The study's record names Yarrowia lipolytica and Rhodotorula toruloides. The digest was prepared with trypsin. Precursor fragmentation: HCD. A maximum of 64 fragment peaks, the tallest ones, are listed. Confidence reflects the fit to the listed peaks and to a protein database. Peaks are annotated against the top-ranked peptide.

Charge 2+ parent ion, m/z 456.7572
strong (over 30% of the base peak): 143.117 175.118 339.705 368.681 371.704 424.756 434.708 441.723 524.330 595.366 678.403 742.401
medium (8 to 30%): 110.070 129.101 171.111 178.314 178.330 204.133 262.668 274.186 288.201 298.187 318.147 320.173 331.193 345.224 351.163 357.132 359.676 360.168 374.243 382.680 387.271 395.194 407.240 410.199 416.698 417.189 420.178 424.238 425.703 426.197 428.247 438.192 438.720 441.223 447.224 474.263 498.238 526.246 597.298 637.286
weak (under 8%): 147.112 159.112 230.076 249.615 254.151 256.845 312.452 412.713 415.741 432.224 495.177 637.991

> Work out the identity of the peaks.
ion	m/z
y1+ +R	175.118
y2+ +L	288.201
y3+ +V	387.271
y4+ +H	524.330
y4++	262.668
y5+ +A	595.366
y5++	298.187
y6+ +M(ox)	742.401
y6++	371.704
y7++ +I	428.247
b2+ +GI	171.111
b3+ +M(ox)	318.147
b5+ +AH	526.246
y6-CH4SO+	678.403
y6-CH4SO++	339.705
b3-CH4SO+	254.151
a2+	143.117
precursor-CH4SO++	424.756
imm. H	110.070

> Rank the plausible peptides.
GIM(ox)AHVLR, 99%

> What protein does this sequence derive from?
RHTO0S13e02102g1_1 (RHTO0S_13e02102g, A0A061BA43, Rhodotorula toruloides), residues 212 to 219 (other genes whose proteins hold it: 2).

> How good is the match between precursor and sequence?
Error in ppm: -1.4 (calculated m/z 456.7578).

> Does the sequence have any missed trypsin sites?
Missed cleavages: none.

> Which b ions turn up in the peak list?
b2, b3 and b5.